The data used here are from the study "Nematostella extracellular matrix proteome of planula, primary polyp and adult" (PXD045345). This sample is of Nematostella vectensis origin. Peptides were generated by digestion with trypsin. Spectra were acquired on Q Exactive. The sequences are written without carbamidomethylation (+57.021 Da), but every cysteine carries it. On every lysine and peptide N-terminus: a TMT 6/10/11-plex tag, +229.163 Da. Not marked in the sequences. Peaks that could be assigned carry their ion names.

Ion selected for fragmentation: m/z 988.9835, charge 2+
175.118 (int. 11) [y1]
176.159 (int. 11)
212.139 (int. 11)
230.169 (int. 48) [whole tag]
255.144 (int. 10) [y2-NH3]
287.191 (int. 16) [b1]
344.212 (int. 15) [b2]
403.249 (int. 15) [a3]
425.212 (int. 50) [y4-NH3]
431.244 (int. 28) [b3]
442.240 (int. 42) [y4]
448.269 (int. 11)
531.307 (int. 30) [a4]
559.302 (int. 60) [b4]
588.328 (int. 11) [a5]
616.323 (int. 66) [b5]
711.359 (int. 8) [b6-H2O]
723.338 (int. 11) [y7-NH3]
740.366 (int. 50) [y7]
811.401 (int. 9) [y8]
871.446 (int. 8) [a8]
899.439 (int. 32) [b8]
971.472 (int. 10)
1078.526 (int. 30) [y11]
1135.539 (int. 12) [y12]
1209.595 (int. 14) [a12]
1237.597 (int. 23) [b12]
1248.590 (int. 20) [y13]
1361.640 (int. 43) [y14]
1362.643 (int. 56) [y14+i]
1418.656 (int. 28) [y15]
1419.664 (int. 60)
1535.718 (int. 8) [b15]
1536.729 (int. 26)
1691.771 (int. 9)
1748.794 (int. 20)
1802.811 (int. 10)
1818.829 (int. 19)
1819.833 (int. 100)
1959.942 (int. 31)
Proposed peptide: GGSQGP[Oxidation]P[Oxidation]GPP[Oxidation]GAP[Oxidation]GQP[Oxidation]GPR (prob. 70%)
Observed mass: 1975.952 Da